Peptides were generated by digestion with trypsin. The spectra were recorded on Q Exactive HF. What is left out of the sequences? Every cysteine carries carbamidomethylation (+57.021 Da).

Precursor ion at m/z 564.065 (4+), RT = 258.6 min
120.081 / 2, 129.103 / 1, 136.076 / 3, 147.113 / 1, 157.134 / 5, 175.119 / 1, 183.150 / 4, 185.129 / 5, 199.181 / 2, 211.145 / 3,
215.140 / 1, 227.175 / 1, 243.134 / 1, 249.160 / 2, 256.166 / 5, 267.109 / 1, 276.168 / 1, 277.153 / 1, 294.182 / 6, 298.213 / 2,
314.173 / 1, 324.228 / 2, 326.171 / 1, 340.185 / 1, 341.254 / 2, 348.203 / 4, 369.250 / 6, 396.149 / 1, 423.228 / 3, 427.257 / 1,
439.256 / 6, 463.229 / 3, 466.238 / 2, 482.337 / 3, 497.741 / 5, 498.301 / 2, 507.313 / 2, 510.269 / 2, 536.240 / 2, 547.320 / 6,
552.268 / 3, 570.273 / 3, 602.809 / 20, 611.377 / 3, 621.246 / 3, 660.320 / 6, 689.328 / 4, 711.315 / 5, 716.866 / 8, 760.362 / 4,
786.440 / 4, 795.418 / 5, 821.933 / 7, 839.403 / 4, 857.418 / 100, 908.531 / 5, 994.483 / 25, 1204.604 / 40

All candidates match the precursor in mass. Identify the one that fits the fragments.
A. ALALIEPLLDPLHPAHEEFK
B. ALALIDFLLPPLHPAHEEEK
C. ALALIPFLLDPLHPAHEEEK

A - ALALIEPLLDPLHPAHEEFK. Matched fragment ions of the b and y series: 19 for A, 7 for B and 6 for C.

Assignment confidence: 99%
Peak annotations: [(120.081, "imm(F)"), (129.103, "y1-18"), (147.113, "y1"), (157.134, "a2"), (183.150, "int PL-28"), (185.129, "b2"), (199.181, "int LI-28"), (211.145, "int PL"), (215.140, "int IE-28"), (227.175, "int LI"), (243.134, "int IE"), (256.166, "b3"), (267.109, "int HE"), (277.153, "y2-17"), (294.182, "y2"), (298.213, "int LAL"), (324.228, "int PLL"), (326.171, "int LDP"), (340.185, "int IEP"), (341.254, "a4"), (348.203, "int PLH"), (369.250, "b4"), (423.228, "y3"), (427.257, "int ALIE"), (439.256, "int PLLD"), (463.229, "int DPLH"), (482.337, "b5"), (497.741, "y8^2"), (552.268, "y4"), (602.809, "y10^2"), (611.377, "b6"), (660.320, "y11^2"), (689.328, "y5"), (711.315, "int PAHEEF"), (716.866, "y12^2"), (760.362, "y6"), (821.933, "y14^2"), (839.403, "y7-18"), (857.418, "y7"), (994.483, "y8"), (1204.604, "y10")]